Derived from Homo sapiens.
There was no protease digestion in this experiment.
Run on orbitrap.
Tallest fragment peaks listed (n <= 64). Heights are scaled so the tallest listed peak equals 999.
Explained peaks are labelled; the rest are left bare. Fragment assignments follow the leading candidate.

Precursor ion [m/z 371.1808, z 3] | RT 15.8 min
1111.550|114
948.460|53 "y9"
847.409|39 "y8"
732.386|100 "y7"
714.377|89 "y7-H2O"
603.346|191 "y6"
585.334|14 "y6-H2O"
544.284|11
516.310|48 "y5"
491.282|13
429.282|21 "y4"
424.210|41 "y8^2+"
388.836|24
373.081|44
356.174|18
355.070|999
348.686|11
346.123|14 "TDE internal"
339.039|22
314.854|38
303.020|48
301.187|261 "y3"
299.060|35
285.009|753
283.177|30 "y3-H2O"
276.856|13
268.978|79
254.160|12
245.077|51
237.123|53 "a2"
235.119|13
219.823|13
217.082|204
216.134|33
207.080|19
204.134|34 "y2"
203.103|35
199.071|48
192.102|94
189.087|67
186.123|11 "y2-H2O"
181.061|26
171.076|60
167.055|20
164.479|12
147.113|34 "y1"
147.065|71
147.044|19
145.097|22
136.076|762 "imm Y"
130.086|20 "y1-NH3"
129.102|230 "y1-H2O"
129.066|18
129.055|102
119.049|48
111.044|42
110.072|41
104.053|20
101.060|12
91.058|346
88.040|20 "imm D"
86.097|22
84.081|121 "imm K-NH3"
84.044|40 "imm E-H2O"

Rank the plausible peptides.
YTDESSKPGK
Posterior probability: 0.99
Also possible: none

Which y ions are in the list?
y1, y2, y3, y4, y5, y6, y7, y8 and y9.

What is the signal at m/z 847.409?
That's y8 at m/z 847.409, in other words the last 8 residues (DESSKPGK), charge 1+.

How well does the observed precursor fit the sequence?
Against the calculated m/z of 371.1804, the error is +1.1 ppm.